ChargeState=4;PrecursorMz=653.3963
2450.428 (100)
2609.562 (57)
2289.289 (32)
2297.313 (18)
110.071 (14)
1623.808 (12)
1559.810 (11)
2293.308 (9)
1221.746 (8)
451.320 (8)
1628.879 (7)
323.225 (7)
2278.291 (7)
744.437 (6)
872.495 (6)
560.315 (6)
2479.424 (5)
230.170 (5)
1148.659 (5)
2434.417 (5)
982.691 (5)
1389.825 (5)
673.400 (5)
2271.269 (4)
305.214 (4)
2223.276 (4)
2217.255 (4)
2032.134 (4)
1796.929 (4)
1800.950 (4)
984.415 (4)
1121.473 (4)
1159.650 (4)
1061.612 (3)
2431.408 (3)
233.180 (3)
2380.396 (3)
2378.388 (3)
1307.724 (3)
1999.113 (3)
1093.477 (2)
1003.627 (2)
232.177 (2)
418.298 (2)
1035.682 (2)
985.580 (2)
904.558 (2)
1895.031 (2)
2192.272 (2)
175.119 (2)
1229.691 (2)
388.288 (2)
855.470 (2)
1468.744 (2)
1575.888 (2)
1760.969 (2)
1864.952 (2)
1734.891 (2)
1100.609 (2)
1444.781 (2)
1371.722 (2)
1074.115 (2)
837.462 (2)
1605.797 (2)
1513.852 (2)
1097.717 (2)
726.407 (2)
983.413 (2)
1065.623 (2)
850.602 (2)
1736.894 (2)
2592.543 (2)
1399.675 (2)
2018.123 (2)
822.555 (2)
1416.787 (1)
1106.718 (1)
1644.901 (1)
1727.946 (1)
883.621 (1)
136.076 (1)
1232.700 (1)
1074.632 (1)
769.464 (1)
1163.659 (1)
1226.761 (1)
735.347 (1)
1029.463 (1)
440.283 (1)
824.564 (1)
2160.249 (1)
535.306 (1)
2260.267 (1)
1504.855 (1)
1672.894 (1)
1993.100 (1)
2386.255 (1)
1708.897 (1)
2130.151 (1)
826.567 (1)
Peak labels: {"1221.746": "b6+", "451.320": "y1+", "1628.879": "b9+", "982.691": "y3+", "1389.825": "y6+", "305.214": "tag ion", "418.298": "b1+", "1035.682": "b4+", "855.470": "b10-H2O++", "1575.888": "y8+", "1760.969": "y10+", "1513.852": "b8+", "1097.717": "y4+", "850.602": "b2+", "1106.718": "b5+", "1727.946": "b10+", "883.621": "y2+", "136.076": "immonium Y", "1226.761": "y5+", "2160.249": "b11+", "1504.855": "y7+"}
Peptide call: (tmtpro)-LK(tmtpro)GQADYEDVK(tmtpro)K(tmtpro)
Estimated probability: 0.90
Calculated mass: 2609.5535 Da | Precursor error: +1.0 ppm | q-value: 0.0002 | Precursor neutral mass: 2609.556 Da | Order taken from the database: G3-Q4

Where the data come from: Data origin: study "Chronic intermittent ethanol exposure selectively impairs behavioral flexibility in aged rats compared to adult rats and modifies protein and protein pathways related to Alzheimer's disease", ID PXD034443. The origin of the sample is Rattus norvegicus. Experimental condition: material: hippocampus; time: aged (70 weeks old at start); tmt mix: ethanol gavage and water gavage rats; fraction: 11. Digestion was done with trypsin. Instrument for these spectra: Q Exactive HF.